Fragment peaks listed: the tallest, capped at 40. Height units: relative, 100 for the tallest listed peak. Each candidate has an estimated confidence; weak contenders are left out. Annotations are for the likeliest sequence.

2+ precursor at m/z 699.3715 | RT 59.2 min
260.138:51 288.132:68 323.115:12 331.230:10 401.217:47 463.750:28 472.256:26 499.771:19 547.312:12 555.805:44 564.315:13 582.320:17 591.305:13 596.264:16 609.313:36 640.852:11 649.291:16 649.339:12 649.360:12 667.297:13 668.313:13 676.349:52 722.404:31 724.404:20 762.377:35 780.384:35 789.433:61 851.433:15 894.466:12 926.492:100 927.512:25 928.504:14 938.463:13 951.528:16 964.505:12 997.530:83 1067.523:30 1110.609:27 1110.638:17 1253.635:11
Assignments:
ion	m/z
a2	260.138
b2	288.132
y3	331.230
b3	401.217
y8++	463.750
b4	472.256
y5	547.312
y10++	555.805
b5-H2O	591.305
b5	609.313
y6	676.349
b6	722.404
y7	789.433
b7	851.433
y8	926.492
b8	938.463
y9	997.530
b9	1067.523
y10	1110.609
First choice: TWLAHIESELAK
Assignment confidence: 0.99
Modified residues: none
Chemical formula: C64H100N16O19
Mass error: -4.7 ppm
Explained intensity: 68%
Backbone bonds with an ion: 8 of 11
From protein: Nesprin-1 (SYNE1, Q8NF91)
Organism: Homo sapiens

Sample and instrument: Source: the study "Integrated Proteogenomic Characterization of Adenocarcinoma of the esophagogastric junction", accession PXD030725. organism=Homo sapiens. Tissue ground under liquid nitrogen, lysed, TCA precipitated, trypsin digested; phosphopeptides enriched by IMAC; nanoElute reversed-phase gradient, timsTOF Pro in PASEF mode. The proteins had been digested by trypsin.